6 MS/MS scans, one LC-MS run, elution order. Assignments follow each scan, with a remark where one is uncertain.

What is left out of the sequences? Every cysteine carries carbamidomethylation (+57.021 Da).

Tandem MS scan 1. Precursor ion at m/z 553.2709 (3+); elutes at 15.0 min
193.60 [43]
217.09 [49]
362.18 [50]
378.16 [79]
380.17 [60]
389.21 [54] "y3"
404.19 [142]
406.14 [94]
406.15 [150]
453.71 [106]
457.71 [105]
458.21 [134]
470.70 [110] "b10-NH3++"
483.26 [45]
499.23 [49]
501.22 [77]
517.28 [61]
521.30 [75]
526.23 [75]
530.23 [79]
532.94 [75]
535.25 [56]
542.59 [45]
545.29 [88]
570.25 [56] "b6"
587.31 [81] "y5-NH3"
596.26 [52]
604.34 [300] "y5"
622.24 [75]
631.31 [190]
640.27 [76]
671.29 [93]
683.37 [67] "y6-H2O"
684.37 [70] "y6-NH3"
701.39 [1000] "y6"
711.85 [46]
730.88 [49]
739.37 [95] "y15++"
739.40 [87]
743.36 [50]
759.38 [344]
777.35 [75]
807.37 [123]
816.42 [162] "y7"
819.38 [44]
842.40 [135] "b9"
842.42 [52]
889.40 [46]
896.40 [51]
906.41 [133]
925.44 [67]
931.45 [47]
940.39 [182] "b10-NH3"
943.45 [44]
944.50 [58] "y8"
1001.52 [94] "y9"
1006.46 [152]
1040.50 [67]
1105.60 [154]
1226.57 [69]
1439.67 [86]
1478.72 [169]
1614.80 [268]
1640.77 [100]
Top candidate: (carb)-HGGGAFSGKDPSKVDR (75%); alternatively HGGGAFSGK(carb)DPSKVDR (10%); alternatively something else (15%)

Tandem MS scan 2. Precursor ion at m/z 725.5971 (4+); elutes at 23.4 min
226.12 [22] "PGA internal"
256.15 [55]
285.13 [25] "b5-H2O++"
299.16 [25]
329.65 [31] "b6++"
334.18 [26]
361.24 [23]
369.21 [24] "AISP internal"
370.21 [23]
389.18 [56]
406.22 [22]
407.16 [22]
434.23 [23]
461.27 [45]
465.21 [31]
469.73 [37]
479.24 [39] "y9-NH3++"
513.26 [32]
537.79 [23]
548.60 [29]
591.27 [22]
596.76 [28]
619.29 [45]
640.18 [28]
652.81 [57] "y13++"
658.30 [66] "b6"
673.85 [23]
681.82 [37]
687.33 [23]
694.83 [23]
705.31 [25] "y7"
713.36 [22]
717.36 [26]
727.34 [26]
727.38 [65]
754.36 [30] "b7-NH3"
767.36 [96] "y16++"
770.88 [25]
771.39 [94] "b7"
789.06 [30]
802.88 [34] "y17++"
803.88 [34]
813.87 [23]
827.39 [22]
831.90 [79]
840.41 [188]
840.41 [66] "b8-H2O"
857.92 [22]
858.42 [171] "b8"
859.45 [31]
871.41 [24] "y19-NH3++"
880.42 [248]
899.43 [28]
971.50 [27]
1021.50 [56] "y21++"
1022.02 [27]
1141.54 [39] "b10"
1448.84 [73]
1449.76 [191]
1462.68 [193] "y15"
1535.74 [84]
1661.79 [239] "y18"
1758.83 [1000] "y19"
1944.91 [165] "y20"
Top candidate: HNHPTAISPWPGAATGSGGEIRDEGATGR (90%)
Elemental formula: C122H187N41O42
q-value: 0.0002

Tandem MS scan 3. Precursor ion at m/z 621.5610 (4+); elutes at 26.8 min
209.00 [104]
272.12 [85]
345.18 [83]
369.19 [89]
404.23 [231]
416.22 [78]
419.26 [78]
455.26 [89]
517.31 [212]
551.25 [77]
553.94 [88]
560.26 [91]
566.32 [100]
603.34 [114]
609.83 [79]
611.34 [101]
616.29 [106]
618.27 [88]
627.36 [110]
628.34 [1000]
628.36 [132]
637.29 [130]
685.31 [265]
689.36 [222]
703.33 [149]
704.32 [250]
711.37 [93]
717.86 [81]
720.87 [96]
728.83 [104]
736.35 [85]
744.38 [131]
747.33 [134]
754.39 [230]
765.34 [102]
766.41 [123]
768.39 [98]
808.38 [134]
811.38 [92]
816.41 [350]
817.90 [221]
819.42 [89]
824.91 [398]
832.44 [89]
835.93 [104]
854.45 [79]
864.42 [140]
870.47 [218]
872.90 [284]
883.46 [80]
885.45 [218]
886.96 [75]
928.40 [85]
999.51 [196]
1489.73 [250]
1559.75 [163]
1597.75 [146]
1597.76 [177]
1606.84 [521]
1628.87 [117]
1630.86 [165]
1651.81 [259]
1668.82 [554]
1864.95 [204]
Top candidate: no reliable match

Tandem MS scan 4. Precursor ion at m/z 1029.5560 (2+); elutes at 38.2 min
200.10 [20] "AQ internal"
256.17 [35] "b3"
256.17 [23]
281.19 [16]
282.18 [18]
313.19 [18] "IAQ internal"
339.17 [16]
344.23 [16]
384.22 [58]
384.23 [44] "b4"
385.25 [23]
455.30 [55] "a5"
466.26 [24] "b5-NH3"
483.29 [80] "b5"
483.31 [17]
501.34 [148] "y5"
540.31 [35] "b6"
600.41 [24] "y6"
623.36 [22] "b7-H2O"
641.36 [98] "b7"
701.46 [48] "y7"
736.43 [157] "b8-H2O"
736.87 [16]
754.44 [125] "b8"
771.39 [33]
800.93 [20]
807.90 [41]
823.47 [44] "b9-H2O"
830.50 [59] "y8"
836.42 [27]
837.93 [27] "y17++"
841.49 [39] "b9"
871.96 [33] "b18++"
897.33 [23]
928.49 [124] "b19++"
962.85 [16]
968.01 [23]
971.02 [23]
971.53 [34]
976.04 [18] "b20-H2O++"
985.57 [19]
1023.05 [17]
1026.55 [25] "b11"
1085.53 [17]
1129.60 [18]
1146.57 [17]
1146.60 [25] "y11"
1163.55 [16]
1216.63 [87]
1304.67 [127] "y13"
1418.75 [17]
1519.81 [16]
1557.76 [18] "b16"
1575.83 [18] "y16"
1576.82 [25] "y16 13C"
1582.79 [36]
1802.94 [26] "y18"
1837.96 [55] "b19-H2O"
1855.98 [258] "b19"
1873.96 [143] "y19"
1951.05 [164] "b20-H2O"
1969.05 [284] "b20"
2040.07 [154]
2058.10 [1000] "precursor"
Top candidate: AIAQVGTISANSDETVGKLIA (99%)
Elemental formula: C88H152N24O32
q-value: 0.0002

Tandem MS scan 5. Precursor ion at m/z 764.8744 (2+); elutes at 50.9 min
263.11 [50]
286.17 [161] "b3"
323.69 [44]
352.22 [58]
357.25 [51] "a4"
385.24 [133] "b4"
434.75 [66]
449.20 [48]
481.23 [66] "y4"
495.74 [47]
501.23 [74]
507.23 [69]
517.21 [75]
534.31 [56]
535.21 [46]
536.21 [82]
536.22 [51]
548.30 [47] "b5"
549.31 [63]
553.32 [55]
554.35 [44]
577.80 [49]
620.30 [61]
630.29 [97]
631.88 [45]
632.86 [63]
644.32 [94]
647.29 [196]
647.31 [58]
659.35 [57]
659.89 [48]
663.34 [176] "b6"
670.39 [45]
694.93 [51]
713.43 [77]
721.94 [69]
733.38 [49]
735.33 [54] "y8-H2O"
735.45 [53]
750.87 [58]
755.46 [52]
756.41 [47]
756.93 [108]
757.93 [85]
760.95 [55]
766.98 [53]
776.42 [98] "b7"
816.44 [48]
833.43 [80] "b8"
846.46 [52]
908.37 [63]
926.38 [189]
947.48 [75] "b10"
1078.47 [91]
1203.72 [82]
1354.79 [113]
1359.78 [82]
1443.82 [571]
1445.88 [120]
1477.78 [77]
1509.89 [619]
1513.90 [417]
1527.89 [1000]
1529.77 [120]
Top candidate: TIAVYDLGGGTFDIS (90%)
Elemental formula: C69H105N15O24
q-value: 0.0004

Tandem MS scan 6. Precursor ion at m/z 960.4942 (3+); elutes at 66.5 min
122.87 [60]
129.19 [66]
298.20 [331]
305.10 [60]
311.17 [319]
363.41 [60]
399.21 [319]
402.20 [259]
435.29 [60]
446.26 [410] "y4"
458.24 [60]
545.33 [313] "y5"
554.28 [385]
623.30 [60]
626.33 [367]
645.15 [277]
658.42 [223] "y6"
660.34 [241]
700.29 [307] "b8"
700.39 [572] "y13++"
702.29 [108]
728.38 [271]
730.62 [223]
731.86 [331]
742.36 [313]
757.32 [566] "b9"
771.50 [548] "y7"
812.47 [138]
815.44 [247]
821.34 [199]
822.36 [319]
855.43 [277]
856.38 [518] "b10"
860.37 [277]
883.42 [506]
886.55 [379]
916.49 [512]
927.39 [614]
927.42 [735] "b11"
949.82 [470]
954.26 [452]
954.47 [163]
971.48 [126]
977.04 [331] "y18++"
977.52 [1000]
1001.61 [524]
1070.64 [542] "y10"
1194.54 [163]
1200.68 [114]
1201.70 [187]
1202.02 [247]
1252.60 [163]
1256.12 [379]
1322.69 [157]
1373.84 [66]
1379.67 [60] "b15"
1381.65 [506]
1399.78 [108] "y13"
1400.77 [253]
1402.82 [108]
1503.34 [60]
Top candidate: AGNVGDEGGVAPNIQTAEEALDLIVDAIK (90%)
Elemental formula: C123H203N33O46
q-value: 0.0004

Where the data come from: Organisms in this study: Saccharomyces cerevisiae and Escherichia coli str. K-12 substr. W3110. Recorded for this sample: extract: newly synthesised protein eluate (amino acid-blocked streptavidin beads). Digested with trypsin. Instrument used: Bruker Daltonics timsTOF series.